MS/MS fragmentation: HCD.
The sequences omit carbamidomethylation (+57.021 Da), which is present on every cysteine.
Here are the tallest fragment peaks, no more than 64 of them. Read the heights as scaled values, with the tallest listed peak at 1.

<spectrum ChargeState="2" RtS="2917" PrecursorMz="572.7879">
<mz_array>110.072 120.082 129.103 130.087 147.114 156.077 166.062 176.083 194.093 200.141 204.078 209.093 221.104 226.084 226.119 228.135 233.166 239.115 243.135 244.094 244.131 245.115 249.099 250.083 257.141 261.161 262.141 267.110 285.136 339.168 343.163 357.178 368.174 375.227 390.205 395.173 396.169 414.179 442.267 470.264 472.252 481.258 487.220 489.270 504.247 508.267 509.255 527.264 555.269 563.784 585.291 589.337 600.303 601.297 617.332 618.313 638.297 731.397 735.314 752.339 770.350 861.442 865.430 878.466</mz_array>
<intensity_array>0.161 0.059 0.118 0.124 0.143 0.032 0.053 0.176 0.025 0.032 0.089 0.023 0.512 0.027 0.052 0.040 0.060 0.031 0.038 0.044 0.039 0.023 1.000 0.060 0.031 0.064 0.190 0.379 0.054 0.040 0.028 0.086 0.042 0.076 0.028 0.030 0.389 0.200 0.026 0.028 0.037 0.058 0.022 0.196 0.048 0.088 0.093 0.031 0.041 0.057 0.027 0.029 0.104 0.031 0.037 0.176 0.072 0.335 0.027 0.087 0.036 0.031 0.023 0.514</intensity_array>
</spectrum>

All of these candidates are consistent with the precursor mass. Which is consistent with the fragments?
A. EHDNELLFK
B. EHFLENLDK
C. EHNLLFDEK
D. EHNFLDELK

The answer is B.

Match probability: 99%
Assignments:
  147.114 y1
  262.141 y2
  375.227 y3
  489.270 y4
  618.313 y5
  731.397 y6
  878.466 y7
  508.267 y8^2+
  267.110 b2
  414.179 b3
  527.264 b4
  770.350 b6
  129.103 y1-H2O
  130.087 y1-NH3
  244.131 y2-H2O
  245.115 y2-NH3
  600.303 y5-H2O
  861.442 y7-NH3
  249.099 b2-H2O
  396.169 b3-H2O
  509.255 b4-H2O
  638.297 b5-H2O
  752.339 b6-H2O
  865.430 b7-H2O
  239.115 a2
  563.784 p-H2O^2+
  200.141 int(NL-CO)
  226.084 int(EN-H2O)
  228.135 int(NL)
  233.166 int(FL-CO)
  243.135 int(LE)
  244.094 int(EN)
  257.141 int(HF-CO)
  261.161 int(FL)
  285.136 int(HF)
  339.168 int(LEN-H2O)
  343.163 int(NLD)
  357.178 int(LEN)
  390.205 int(FLE)
  470.264 int(LENL)
  504.247 int(FLEN)
  110.072 H immonium
  120.082 F immonium